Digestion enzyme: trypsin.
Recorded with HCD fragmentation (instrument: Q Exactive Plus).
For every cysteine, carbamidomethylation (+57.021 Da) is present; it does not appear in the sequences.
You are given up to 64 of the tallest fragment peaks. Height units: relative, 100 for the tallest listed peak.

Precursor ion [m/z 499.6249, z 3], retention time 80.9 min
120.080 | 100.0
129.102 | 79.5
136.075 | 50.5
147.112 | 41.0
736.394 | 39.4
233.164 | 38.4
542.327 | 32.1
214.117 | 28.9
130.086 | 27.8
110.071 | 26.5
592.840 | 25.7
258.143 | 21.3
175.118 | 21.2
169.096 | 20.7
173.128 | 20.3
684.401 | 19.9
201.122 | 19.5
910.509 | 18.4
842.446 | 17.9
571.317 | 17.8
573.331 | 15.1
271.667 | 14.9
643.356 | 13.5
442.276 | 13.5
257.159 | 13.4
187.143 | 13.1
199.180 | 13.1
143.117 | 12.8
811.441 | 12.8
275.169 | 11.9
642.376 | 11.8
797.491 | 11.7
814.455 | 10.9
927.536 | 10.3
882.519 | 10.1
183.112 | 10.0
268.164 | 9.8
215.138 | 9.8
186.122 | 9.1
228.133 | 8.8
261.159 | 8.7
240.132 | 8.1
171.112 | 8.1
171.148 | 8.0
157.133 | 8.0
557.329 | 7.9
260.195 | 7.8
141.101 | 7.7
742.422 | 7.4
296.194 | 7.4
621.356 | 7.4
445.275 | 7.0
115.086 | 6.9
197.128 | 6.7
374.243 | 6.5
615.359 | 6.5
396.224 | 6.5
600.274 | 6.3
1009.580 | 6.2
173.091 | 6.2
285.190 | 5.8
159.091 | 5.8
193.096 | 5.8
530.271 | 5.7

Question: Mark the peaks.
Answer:
147.112  y(1)
275.169  y(2)
445.275  y(4)
542.327  y(5)
271.667  y(5)^2
592.840  y(10)^2
642.376  y(11)^2
214.117  b(3)
842.446  b(8)
129.102  y(1)-18
130.086  y(1)-17
257.159  y(2)-18
258.143  y(2)-17
186.122  a(3)
814.455  a(8)
268.164  internal-PAV
296.194  internal-VVP
396.224  internal-PAVQ
530.271  internal-PREF
643.356  internal-PREFI
120.080  F immonium

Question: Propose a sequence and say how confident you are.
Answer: GGVVPREFIPAVQK 99%

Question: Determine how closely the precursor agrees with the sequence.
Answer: By calculation the m/z is 499.6243, which means an error of +1.2 ppm.

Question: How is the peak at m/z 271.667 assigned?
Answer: mz=271.667; ion=y(5)^2; description=the last 5 residues (PAVQK), charge 2+